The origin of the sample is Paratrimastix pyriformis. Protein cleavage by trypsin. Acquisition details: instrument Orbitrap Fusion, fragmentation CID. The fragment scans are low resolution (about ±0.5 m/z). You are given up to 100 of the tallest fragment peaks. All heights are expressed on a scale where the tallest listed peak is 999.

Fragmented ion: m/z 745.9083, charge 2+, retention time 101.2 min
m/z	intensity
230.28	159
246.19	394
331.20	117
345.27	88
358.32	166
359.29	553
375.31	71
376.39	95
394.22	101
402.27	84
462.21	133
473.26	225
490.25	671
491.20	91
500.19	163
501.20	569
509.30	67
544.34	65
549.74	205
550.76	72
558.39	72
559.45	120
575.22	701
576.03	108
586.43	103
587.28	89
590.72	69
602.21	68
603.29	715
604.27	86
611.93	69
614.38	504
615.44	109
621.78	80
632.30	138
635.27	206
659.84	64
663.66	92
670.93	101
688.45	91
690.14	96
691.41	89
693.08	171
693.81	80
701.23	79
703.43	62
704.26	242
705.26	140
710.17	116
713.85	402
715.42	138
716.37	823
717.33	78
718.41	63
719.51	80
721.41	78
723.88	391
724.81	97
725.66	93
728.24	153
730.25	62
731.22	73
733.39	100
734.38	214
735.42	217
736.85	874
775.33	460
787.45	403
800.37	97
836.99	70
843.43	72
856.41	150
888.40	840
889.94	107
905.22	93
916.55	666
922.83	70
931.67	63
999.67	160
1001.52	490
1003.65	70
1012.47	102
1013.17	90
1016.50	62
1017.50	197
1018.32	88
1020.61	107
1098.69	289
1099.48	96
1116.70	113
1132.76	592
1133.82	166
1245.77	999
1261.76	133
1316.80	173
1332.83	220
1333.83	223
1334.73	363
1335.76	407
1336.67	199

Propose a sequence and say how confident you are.
[+229.1629]-EMIIAETVEAR (0.99)

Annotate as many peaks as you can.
{"b9": 1245.77, "prec-18^2+": 736.85, "y8": 888.40, "b4": 716.37, "b3": 603.29, "y5": 575.22, "b2": 490.25, "b6": 916.55, "y10": 1132.76, "y9^2+": 501.20, "b1": 359.29, "y9": 1001.52, "y7": 775.33, "b5": 787.45, "y2": 246.19, "b8-18": 1098.69, "y6": 704.26, "b7": 1017.50, "b10": 1316.80, "y10 isotope": 1133.82, "y6 isotope": 705.26, "a2": 462.21, "a1": 331.20, "b8": 1116.70, "y5 isotope": 576.03, "b2 isotope": 491.20, "a4": 688.45, "b7 isotope": 1018.32, "b3 isotope": 604.27, "b4 isotope": 717.33, "y3": 375.31}

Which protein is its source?
Pyruvate, phosphate dikinase (PPDK, A0SNX6), residues 572 to 582.

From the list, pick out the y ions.
y2, y3, y5, y6, y7, y8, y9 and y10.

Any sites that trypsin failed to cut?
No missed sites.